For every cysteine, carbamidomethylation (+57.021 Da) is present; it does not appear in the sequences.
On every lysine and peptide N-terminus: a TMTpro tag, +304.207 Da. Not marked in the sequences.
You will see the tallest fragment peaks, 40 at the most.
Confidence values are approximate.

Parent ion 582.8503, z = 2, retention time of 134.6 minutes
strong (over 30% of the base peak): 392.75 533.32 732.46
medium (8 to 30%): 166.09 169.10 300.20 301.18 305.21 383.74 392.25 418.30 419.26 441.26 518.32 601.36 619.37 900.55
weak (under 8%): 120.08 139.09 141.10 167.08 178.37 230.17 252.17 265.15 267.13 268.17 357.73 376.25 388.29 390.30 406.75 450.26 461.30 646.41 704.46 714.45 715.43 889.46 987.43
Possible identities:
1. NVTLPAVF, 0.99
Mods: only the fixed ones; Calculated monoisotopic mass: 1163.6875 Da; Error: -1.2 ppm; Explained intensity: 36%; Backbone bonds with an ion: 6 of 7; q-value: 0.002; Protein: Large ribosomal subunit protein uL4 (Rpl4, Q9D8E6); Protein positions: 21-28; Neutral mass: 1163.686 Da; Termini: one end was not made by the enzyme; Order taken from the database: P5-A6
Peak annotations:
* 120.08 = F immonium
* 166.09 = y1
* 265.15 = y2
* 268.17 = internal PAV
* 305.21 = tag ion
* 419.26 = b1
* 518.32 = b2
* 601.36 = b3-18
* 619.37 = b3
* 704.46 = a4
* 714.45 = b4-18
* 715.43 = b4-17
* 732.46 = b4
* 900.55 = b6

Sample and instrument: Source species: Mus musculus. Sample details: material: pancreas tissue; extract: phosphopeptide enrichment (Fe-NTA). Cleavage enzyme: trypsin. Fragment spectra were generated by HCD and measured on Orbitrap Fusion Lumos.